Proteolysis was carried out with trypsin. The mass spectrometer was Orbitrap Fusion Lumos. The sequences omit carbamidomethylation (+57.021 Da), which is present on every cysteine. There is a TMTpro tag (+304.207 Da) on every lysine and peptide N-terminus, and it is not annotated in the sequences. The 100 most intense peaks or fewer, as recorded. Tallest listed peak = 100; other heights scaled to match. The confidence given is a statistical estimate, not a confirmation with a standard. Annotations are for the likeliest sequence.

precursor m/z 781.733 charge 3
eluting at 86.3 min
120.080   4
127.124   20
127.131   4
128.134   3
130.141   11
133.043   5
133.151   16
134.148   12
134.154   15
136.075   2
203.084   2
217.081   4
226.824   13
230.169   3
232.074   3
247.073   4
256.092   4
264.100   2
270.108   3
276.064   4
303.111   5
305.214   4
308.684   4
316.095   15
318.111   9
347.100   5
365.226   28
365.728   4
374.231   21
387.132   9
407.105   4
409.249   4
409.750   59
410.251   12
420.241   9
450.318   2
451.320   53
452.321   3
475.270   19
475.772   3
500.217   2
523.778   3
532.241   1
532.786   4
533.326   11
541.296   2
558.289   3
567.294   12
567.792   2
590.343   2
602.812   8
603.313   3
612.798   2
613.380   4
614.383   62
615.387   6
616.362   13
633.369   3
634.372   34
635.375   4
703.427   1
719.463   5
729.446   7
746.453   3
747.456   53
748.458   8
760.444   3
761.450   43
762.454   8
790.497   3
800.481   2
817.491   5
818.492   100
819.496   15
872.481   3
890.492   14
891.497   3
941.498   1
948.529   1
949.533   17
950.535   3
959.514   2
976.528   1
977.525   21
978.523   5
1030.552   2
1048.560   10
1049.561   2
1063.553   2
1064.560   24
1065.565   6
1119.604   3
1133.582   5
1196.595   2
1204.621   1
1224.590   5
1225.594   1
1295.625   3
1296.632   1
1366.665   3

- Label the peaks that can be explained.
  451.320 → y1 +K
614.383 → y2 +Y
761.450 → y3 +F
890.492 → y4 +E
977.525 → y5 +S
1048.560 → y6 +A
1119.604 → y7 +A
420.241 → b1 +D
533.326 → b2 +I
634.372 → b3 +T
747.456 → b4 +L
818.492 → b5 +A
949.533 → b6 +M
1064.560 → b7 +D
1224.590 → b8 +C
1295.625 → b9 +A
1366.665 → b10 +A
872.481 → y4-H2O
959.514 → y5-H2O
1030.552 → y6-H2O
616.362 → b3-H2O
729.446 → b4-H2O
800.481 → b5-H2O
719.463 → a4
790.497 → a5
1196.595 → a8
203.084 → internal-AM
217.081 → internal-SE
232.074 → internal-CA
247.073 → internal-MD
276.064 → internal-DC
303.111 → internal-CAA
318.111 → internal-AMD
347.100 → internal-DCA
407.105 → internal-MDC
120.080 → Imm-F
133.043 → Imm-C(cam)
136.075 → Imm-Y
305.214 → intact tag
127.124 → reporter ion
127.131 → reporter ion
128.134 → reporter ion
130.141 → reporter ion
133.151 → reporter ion
134.148 → reporter ion
134.154 → reporter ion
452.321 → y1 iso1
615.387 → y2 iso1
635.375 → b3 iso1
748.458 → b4 iso1
762.454 → y3 iso1
819.496 → b5 iso1
891.497 → y4 iso1
950.535 → b6 iso1
978.523 → y5 iso1
1049.561 → y6 iso1
1065.565 → b7 iso1
1225.594 → b8 iso1
1296.632 → b9 iso1

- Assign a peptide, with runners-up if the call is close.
  DITLAMDCAASEFYK, almost certain, 99%

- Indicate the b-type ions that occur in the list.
  b1, b2, b3, b4, b5, b6, b7, b8, b9 and b10.

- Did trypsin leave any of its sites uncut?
  None were missed.

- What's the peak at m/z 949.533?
  Peak m/z 949.533 -> b6: the first 6 residues (DITLAM), charge 1+.